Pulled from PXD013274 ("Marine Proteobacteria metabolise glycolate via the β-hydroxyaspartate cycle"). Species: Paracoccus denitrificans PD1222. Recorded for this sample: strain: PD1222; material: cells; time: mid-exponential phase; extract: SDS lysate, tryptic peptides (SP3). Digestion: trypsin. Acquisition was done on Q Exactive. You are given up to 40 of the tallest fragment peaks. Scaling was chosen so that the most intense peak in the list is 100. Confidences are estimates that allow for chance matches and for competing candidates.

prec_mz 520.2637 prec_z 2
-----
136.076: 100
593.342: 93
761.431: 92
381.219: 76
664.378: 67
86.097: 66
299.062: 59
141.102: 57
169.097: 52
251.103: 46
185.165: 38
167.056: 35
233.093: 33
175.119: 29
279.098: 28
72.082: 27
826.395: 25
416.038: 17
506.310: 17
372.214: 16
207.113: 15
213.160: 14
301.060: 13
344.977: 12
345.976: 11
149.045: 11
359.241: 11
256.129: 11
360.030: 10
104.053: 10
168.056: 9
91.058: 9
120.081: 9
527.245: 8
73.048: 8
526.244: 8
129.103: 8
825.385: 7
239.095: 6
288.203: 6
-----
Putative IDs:
#1 YDPASFALR [high, 99%]
Modified residues: none; Molecular formula: C48H70N12O14; Theoretical neutral mass: 1038.5134 Da; Error: -0.6 ppm; Backbone bonds with an ion: 7 of 8; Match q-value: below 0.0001; Source protein: Tartronate semialdehyde reductase (Pden_3216, A1B703); Location: 228-236; Taxon: Paracoccus denitrificans; Order not fixed by the main ion series: Y1-D2
What each peak is:
- 136.076: immonium Y
- 593.342: y5
- 761.431: y7
- 381.219: y7++
- 664.378: y6
- 86.097: immonium L/I
- 141.102: int. PA-CO
- 169.097: int. PA
- 251.103: a2
- 175.119: y1
- 279.098: b2
- 506.310: y4
- 372.214: y7-H2O++
- 359.241: y3
- 256.129: int. PAS
- 120.081: immonium F
- 288.203: y2